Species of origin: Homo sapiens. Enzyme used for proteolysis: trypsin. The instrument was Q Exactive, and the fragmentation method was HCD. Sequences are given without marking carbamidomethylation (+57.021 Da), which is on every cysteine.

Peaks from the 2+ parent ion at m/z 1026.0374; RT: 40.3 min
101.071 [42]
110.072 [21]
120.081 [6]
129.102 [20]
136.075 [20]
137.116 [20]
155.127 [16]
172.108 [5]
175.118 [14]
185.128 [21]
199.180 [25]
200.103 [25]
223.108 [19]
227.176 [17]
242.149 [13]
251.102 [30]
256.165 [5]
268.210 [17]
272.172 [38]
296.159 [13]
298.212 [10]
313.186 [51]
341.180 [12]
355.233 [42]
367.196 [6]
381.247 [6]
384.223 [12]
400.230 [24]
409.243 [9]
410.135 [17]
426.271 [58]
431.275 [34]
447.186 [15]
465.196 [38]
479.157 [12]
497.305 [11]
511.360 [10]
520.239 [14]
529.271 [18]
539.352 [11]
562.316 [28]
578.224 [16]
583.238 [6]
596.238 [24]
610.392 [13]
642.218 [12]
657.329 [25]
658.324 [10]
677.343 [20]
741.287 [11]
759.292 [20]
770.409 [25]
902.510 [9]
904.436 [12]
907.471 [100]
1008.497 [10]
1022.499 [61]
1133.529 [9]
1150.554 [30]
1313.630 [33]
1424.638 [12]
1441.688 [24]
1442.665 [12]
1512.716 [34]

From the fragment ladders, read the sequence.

Converting the precursor at m/z 1026.0374 (2+) to neutral mass gives 2050.060 Da.

Reading the y ions from the C-terminus, with water plus a proton (19.018) as the start:
y1 175.118: +156.100 = R
y2 272.172: +97.054 = P
y3 400.230: +128.058 = Q
y4 529.271: +129.041 = E
y5 657.329: +128.058 = Q
y6 770.409: +113.080 = L/I
y7 907.471: +137.062 = H
y8 1022.499: +115.028 = a mass that would fit D
y9 1150.554: +128.055 = Q
y10 1313.630: +163.076 = Y
y11 1441.688: +128.058 = Q
y12 1512.716: +71.028 = A
What is left from the last y ion to MH+: 538.35 = a gap, not read here

With a proton (1.007) as the starting point, the b ladder from the N-terminus reads:
b2 227.176: +226.169 = a mass that would fit L/I + L/I
b3 355.233: +128.057 = Q
b4 426.271: +71.038 = A
b5 539.352: +113.081 = L/I
b6 610.392: +71.040 = A

The steps fix [gap 226.169]QALAQYQ[gap 115.028]HLQEQPR, where a mass stands for residues that they leave open. I and L are not distinguished.

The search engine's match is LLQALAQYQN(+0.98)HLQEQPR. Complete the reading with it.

The gap of 226.169 is LL, calculated 226.168.
The gap of 115.028 is N(+0.98), calculated 115.027.
Total: 2050.060 Da calculated, 2050.060 Da from the precursor.

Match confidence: 99%
Peak annotations:
ion	m/z
imm. Q	101.071
imm. H	110.072
imm. Y	136.075
int(QA-CO)	172.108
y1	175.118
int(AL)	185.128
a2	199.180
int(QA)	200.103
b2	227.176
int(LQ)	242.149
int(ALA)	256.165
y2	272.172
int(LQA)	313.186
b3	355.233
int(QALA)	384.223
y3	400.230
b4-NH3	409.243
b4	426.271
a5	511.360
y4	529.271
b5	539.352
b6	610.392
y5	657.329
y6	770.409
y15-NH3++	904.436
y7	907.471
y8	1022.499
y9-NH3	1133.529
y9	1150.554
y10	1313.630
y11-NH3	1424.638
y11	1441.688
y12	1512.716